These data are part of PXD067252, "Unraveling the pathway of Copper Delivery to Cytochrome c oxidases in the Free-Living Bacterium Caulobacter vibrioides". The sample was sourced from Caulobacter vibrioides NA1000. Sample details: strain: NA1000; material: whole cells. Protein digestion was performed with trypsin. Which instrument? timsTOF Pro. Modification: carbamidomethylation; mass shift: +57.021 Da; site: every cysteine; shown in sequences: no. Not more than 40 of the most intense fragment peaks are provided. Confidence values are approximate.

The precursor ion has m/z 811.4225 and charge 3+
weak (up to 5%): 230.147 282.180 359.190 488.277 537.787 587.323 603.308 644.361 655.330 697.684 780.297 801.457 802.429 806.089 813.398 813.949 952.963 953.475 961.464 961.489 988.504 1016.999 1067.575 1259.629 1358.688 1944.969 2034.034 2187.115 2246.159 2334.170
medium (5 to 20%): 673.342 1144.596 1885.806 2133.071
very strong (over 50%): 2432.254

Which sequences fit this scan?
VSITKDDTTIVDGVGEKADIEAR, 99%

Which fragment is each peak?
488.277 -> y4; 603.308 -> y5; 802.429 -> y7; 988.504 -> y9; 1144.596 -> y11; 1259.629 -> y12; 1358.688 -> y13; 2133.071 -> y20; 2246.159 -> y21; 644.361 -> b6; 961.489 -> b9; 537.787 -> b10++; 587.323 -> b11++; 673.342 -> b13++; 1944.969 -> b19; 2187.115 -> b21; 282.180 -> b3-H2O; 2432.254 -> p

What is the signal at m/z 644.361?
That peak, m/z 644.361, is b6: the first 6 residues (VSITKD), charge 1+.

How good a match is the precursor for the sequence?
Calculation gives m/z 811.4220, hence an error of +0.6 ppm.

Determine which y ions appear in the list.
y4, y5, y7, y9, y11, y12, y13, y20 and y21.